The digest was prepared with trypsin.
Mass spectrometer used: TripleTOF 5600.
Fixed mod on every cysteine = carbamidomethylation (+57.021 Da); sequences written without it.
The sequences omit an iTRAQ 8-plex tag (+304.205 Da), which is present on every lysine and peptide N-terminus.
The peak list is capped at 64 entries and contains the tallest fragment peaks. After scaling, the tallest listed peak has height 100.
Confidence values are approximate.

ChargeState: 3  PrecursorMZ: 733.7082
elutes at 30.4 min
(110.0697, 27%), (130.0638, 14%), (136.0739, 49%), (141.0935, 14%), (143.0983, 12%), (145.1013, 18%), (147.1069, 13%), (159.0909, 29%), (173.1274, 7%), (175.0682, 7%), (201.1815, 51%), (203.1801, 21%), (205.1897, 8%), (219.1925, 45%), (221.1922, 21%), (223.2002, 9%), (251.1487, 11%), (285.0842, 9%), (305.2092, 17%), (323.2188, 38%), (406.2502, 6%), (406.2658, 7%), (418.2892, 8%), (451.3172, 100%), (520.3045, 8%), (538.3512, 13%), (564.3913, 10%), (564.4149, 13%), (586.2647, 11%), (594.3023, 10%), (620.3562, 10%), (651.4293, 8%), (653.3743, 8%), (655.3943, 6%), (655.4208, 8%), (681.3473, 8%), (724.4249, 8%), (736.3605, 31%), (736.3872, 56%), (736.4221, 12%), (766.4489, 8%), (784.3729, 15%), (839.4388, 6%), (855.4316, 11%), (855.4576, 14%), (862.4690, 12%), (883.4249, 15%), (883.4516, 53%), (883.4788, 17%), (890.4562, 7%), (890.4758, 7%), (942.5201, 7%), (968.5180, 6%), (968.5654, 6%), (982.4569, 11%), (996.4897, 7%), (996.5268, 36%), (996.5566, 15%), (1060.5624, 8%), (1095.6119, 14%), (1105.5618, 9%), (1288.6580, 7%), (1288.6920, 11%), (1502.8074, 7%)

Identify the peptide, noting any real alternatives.
1) TNTDFLVYNGDGFK	near certain, 99%

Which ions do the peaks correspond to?
451.3172: y1
736.3872: b4
883.4516: b5
136.0739: immonium Y
996.5268: b6
855.4576: a5
1095.6119: b7
520.3045: b2
655.4208: y3
406.2658: b1

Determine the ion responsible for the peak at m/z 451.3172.
The ion observed at m/z 451.3172 is y1. It represents the last residue (K), charge 1+.

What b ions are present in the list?
b1, b2, b4, b5, b6 and b7.

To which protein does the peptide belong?
23 kDa subunit of oxygen evolving system of photosystem II (Ahy_A07g035371, A0A445CDV1), residues 64 to 77 (not unique: other genes encoding it, 1).